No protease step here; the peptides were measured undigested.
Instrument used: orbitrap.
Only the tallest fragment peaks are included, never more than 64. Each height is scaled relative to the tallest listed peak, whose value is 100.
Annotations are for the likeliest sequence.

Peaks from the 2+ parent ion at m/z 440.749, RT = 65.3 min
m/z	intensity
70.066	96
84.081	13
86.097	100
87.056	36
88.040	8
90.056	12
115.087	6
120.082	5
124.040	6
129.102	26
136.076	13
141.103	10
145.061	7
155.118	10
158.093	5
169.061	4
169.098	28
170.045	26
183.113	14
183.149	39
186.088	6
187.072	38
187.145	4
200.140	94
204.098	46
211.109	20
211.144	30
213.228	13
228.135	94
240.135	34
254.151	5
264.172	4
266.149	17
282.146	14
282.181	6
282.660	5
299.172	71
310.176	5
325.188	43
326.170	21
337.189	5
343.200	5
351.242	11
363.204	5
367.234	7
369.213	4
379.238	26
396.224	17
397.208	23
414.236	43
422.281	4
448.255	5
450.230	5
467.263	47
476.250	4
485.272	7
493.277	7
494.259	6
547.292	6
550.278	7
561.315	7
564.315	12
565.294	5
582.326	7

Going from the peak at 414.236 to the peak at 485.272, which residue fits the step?
Measured gap 71.036 versus residue mass 71.037: a match to alanine (A).

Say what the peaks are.
90.06 y1 | 204.10 y2 | 414.24 y4 | 485.27 y5 | 582.33 y6 | 228.14 b2 | 299.17 b3 | 396.22 b4 | 467.26 b5 | 564.32 b6 | 186.09 y2-18 | 187.07 y2-17 | 397.21 y4-17 | 565.29 y6-17 | 211.11 b2-17 | 282.15 b3-17 | 547.29 b6-17 | 87.06 a1 | 200.14 a2 | 141.10 int(AP-28) | 169.10 int(AP) | 183.15 int(PL-28) | 211.14 int(PL) | 240.14 int(APA) | 266.15 int(PAP) | 282.18 int(LAP) | 325.19 int(PLN) | 337.19 int(APAP) | 379.24 int(PAPL) | 493.28 int(PAPLN) | 70.07 Imm-P | 86.10 Imm-L/I

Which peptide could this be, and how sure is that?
{"NLAPAPLNA": "99%"}

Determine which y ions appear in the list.
y1, y2, y4, y5 and y6.